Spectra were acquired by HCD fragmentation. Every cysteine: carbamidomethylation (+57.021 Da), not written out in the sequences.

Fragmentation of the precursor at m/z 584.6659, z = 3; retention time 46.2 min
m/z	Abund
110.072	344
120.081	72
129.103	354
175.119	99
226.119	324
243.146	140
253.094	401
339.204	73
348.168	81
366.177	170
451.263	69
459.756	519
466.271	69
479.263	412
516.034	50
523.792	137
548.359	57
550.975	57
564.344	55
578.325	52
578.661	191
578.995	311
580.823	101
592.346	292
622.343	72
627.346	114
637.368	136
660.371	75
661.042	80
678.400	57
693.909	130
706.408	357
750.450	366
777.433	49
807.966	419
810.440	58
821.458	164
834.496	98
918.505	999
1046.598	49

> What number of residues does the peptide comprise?
15 residues long.

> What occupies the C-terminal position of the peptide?
Arginine, symbol R.

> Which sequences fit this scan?
HDLLINKPDGTFLLR (prob. 99%)

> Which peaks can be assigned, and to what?
175.119,y1
548.359,y4
821.458,y7
918.505,y8
459.756,y8^2+
1046.598,y9
580.823,y10^2+
637.368,y11^2+
693.909,y12^2+
750.450,y13^2+
807.966,y14^2+
253.094,b2
366.177,b3
479.263,b4
592.346,b5
466.271,b8^2+
523.792,b9^2+
348.168,b3-H2O
451.263,a4
578.661,prec-H2O^3+
578.995,prec-NH3^3+
243.146,int. NK
110.072,imm. H
120.081,imm. F

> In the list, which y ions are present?
y1, y4, y7, y8, y9, y10, y11, y12, y13 and y14.

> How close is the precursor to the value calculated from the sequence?
By calculation the m/z is 584.6649, which means an error of +1.6 ppm.

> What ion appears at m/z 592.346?
The peak at m/z 592.346 is assigned to b5, which represents the first 5 residues (HDLLI), charge 1+.

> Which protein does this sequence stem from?
Signal transducer and activator of transcription 5A (STAT5A, P42229), residues 604 to 618 (other genes whose proteins hold it: 1).